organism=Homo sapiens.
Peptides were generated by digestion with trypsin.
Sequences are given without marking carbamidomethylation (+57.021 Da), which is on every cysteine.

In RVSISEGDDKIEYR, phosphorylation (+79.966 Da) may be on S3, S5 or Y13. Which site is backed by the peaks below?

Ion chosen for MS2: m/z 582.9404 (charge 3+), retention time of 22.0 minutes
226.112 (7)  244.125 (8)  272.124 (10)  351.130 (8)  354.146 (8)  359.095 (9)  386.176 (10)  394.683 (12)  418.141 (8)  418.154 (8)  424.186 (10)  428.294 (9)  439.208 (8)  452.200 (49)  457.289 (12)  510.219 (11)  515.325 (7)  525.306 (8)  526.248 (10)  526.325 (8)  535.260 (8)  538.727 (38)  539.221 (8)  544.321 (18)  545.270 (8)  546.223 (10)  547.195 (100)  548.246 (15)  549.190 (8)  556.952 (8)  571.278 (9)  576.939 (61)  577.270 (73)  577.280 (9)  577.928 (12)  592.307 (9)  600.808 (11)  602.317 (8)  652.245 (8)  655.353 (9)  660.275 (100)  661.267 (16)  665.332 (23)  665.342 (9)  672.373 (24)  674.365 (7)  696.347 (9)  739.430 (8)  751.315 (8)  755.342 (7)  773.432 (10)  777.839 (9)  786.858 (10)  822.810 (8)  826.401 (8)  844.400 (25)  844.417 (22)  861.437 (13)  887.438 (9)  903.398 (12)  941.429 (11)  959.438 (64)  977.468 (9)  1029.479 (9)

The signal assigned to y3 at 547.195, y4 at 660.275 and b9 at 959.438 is compatible with Y13 and not with S5. A fit to y3 at 547.195, y4 at 660.275 and b9 at 959.438 is obtained with Y13 and not with S3. It sits on Y13: RVSISEGDDKIEY[Phospho]R.

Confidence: high
Marked peaks: 418.154 y2, 547.195 y3, 660.275 y4, 394.683 y5^2, 903.398 y6, 452.200 y6^2, 672.373 b6, 844.417 b8, 959.438 b9, 600.808 b11^2, 665.332 b12^2, 786.858 b13^2, 386.176 y5-NH3^2, 525.306 b5-H2O, 655.353 b6-NH3, 826.401 b8-H2O, 941.429 b9-H2O, 535.260 b10-H2O^2, 592.307 b11-NH3^2, 777.839 b13-H2O^2, 576.939 precursor-H2O^3, 577.270 precursor-NH3^3